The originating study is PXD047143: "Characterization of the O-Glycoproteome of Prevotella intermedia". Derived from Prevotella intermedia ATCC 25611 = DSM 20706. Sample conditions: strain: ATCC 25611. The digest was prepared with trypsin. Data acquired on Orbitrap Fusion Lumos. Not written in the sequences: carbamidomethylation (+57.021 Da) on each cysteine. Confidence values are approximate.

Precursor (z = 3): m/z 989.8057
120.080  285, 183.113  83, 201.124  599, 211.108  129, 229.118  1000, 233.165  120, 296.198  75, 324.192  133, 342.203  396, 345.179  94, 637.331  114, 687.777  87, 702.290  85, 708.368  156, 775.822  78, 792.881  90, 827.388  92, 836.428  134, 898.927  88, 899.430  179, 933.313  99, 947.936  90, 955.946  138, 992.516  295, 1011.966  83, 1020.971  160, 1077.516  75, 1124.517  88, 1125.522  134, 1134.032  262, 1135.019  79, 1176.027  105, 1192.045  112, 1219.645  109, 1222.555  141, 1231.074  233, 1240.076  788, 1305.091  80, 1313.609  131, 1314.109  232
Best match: EVIFPDNLENPDEVVNIGVQAFQQSK with a calcium ion in place of two protons (+37.947 Da) (unlocalised) (toss-up)
Identified fragments:
120.08  immonium F
201.12  a2
211.11  b2-H2O
229.12  b2
324.19  b3-H2O
342.20  b3
345.18  y3-NH3
637.33  y5
708.37  y6
836.43  y7
898.93  y16^2
899.43  y16^2 M+1
955.95  y17^2
992.52  y9
1011.97  y18-NH3^2
1125.52  y20-NH3^2
1134.03  y20^2
1219.65  y11
1231.07  y22-H2O^2
1240.08  y22^2
1305.09  y23-NH3^2
1313.61  y23^2
1314.11  y23^2 M+1